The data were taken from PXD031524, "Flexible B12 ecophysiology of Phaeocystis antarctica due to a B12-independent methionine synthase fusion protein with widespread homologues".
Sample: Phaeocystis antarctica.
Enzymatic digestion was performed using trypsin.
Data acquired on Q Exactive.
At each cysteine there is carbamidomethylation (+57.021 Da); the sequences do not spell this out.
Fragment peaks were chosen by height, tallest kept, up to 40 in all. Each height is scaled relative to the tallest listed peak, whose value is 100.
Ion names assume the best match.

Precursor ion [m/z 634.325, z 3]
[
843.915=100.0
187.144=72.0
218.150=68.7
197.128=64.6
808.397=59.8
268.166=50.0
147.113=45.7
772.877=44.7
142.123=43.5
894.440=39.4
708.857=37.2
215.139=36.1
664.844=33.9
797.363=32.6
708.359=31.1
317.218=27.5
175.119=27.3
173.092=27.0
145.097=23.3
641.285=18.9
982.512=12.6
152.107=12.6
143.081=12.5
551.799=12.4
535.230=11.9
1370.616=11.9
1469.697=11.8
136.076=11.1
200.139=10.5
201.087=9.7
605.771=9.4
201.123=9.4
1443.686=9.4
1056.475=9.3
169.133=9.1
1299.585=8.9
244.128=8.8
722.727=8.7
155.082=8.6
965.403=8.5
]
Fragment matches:
mz,ion
147.113,y(1)
218.150,y(2)
317.218,y(3)
551.799,y(11) 2+
664.844,y(13) 2+
708.359,y(14) 2+
772.877,y(15) 2+
808.397,y(16) 2+
843.915,y(17) 2+
894.440,y(18) 2+
215.139,b(2)
200.139,y(2)-H2O
201.123,y(2)-NH3
197.128,b(2)-H2O
268.166,b(3)-H2O
187.144,a(2)
143.081,int(AA)
145.097,int(TA-CO)
155.082,int(TA-H2O)
173.092,int(TA)
201.087,int(AE)
244.128,int(TAA)
708.857,y(14) 2+ M+1
Proposed peptide: LTAAESPEDREAAATAVAK, very strong, 99%
Modified residues: none | Calculated monoisotopic mass: 1899.9538 Da | Explained intensity: 76% | Bonds covered: 10 of 18 | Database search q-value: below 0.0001 | From protein: ABC transporter domain-containing protein (PANT1444_LOCUS2853, A0A7S0E382) | Position in protein: 26-44 | Neutral mass: 1899.953 Da | Residues the ladder does not order: P7-E8, D9-A16